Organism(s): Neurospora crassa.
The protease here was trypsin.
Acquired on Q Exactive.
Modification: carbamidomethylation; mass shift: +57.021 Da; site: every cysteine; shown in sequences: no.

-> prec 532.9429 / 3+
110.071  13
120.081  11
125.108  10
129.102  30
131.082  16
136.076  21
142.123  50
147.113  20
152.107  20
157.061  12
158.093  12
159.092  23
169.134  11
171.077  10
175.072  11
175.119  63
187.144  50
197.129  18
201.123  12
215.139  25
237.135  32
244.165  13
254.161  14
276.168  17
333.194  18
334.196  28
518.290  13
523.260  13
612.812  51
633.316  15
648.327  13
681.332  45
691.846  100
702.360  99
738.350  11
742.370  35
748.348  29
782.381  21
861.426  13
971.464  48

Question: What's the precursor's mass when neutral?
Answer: Mass (neutral) 1595.807 Da, computed as (m/z − 1.00728) × 3.

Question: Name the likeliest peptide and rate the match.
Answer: LTSAPRPGDGPLMER
Confidence: 99%

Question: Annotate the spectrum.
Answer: y1-NH3 at 158.093, y1 at 175.119, a2 at 187.144, b2-H2O at 197.129, b2 at 215.139, PR internal at 254.161, PRPGD internal at 523.260, y11 2+ at 612.812, y12 2+ at 648.327, y13 2+ at 691.846, y6 at 702.360, y14 2+ at 742.370, y9 at 971.464

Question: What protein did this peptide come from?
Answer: DUF1783-domain-containing protein (NCU06748, Q1K8T7), residues 33 to 47.